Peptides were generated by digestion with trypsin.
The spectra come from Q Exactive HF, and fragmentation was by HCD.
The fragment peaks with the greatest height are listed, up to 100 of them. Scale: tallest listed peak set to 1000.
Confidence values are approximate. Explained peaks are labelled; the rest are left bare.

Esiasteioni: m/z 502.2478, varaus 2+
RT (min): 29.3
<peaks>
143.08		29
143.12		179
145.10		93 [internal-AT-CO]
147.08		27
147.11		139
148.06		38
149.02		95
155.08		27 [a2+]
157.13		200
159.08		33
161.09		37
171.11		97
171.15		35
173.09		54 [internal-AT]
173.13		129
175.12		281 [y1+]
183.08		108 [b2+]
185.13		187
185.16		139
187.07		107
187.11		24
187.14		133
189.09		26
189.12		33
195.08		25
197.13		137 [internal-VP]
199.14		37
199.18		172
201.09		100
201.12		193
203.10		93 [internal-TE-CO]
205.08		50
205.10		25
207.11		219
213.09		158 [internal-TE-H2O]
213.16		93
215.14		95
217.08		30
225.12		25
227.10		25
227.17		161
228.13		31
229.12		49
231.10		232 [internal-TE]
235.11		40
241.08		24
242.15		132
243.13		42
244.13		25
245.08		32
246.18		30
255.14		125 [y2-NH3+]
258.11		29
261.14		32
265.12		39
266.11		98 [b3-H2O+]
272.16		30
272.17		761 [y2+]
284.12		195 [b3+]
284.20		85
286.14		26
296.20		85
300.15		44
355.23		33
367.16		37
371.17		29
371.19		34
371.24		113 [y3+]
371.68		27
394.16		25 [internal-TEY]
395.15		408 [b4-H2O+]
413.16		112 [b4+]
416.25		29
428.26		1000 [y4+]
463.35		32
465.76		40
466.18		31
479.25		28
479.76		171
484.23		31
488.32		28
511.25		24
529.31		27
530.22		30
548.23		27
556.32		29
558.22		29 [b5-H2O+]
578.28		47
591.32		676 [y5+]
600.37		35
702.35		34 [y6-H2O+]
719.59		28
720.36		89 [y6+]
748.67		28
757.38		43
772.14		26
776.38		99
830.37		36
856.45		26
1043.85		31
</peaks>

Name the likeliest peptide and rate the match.
1. [Gln->pyro-Glu]-QATEYGVPR - very high, 99%

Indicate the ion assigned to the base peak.
m/z 428.26 corresponds to y4+, i.e. the last 4 residues (GVPR), charge 1+.

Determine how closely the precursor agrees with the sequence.
From the calculated m/z, 502.2458, an error of +4.0 ppm follows.